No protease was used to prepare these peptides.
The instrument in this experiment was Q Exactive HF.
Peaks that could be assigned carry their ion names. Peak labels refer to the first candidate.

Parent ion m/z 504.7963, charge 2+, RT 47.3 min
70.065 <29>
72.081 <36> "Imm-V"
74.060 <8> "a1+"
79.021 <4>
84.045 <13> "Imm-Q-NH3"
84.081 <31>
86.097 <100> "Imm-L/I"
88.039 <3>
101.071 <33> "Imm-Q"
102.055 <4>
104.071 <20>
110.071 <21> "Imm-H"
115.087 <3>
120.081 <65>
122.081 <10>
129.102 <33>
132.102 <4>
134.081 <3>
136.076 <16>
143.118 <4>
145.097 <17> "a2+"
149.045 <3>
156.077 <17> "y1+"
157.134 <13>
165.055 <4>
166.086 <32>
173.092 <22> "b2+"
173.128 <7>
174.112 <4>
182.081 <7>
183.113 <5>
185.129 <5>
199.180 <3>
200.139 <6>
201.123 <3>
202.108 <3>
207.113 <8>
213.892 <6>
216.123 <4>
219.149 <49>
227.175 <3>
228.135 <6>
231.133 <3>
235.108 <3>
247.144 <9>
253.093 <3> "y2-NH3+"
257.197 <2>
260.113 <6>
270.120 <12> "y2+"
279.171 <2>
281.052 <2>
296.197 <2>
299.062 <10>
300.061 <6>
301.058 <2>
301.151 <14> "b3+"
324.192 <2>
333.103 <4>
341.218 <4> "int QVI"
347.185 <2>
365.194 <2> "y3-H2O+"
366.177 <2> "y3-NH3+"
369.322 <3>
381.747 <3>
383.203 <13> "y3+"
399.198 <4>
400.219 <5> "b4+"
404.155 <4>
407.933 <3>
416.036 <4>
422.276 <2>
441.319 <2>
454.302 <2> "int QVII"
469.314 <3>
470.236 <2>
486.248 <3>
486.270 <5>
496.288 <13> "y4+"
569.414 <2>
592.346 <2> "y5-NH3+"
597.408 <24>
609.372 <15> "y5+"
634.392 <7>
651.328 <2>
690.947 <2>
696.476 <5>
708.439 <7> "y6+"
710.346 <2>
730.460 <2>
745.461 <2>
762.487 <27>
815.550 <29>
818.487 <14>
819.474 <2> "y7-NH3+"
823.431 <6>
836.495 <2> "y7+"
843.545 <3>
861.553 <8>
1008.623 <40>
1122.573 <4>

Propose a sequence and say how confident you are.
1. TAQVIILNH, probability 99%
Probable second peptide in the scan: FVKKIGGIF, charge 2, m/z 504.82; its peaks: 166.086: y1+ | 247.144: b2+ | 279.171: y2+ | 634.392: y6+ | 730.460: b7+ | 762.487: y7+ | 843.545: b8+ | 861.553: y8+